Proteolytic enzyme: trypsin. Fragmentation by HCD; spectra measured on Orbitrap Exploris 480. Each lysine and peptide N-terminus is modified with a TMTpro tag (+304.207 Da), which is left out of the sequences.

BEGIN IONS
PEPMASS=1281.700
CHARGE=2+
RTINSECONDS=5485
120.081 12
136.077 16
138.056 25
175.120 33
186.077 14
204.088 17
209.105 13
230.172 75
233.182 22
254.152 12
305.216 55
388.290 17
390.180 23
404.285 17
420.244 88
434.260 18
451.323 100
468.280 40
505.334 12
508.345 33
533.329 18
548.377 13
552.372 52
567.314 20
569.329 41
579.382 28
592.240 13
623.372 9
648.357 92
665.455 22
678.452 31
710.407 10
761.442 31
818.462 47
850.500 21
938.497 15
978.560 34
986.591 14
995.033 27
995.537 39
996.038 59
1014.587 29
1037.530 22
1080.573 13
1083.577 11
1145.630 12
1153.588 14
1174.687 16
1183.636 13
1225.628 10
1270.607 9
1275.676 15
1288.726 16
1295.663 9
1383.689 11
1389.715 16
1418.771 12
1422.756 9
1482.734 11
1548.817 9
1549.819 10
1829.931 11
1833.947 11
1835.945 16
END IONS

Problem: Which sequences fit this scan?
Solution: DIDLGPVMEGGPVGAGDVQK
Match confidence: 99%
Also possible: none close

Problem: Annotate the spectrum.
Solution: 451.323 = y(1), 579.382 = y(2), 678.452 = y(3), 850.500 = y(5), 978.560 = y(7), 1174.687 = y(9), 1288.726 = y(11), 1548.817 = y(13), 420.244 = b(1), 533.329 = b(2), 648.357 = b(3), 761.442 = b(4), 818.462 = b(5), 1014.587 = b(7), 1145.630 = b(8), 505.334 = a(2), 986.591 = a(7), 254.152 = int GPV, 305.216 = tag ion, 1549.819 = y(13) iso1

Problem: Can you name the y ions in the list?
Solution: y1, y2, y3, y5, y7, y9, y11 and y13.

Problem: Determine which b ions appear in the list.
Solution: b1, b2, b3, b4, b5, b7 and b8.